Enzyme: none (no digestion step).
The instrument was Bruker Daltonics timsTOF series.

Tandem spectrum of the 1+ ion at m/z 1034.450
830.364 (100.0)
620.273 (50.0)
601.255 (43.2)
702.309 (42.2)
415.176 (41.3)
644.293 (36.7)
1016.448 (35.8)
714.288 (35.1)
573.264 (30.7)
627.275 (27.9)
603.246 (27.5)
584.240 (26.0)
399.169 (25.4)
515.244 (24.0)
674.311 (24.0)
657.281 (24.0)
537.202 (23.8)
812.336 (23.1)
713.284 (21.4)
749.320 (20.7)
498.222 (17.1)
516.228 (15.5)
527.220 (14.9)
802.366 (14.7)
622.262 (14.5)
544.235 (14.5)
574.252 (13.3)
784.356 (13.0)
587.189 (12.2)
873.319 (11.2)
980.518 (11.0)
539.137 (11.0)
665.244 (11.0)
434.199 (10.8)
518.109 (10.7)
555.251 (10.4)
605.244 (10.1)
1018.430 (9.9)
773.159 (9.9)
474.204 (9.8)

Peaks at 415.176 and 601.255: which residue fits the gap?
The distance between the peaks is 186.079, which fits the residue mass of tryptophan (W), 186.079.

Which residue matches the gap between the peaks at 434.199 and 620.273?
Delta = 186.074; match: tryptophan (W) (residue mass 186.079).

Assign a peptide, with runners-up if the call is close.
GEVEWTGAW - 99%

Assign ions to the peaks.
b4 = 415.176, y4 = 434.199, int(EVEW) = 544.235, a5 = 573.264, b5 = 601.255, y5 = 620.273, a6 = 674.311, b6 = 702.309, y6 = 749.320, a8 = 802.366, b8-H2O = 812.336, b8 = 830.364, precursor-H2O = 1016.448

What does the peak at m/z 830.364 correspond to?
m/z 830.364 is labelled b8, which refers to the first 8 residues (GEVEWTGA), charge 1+.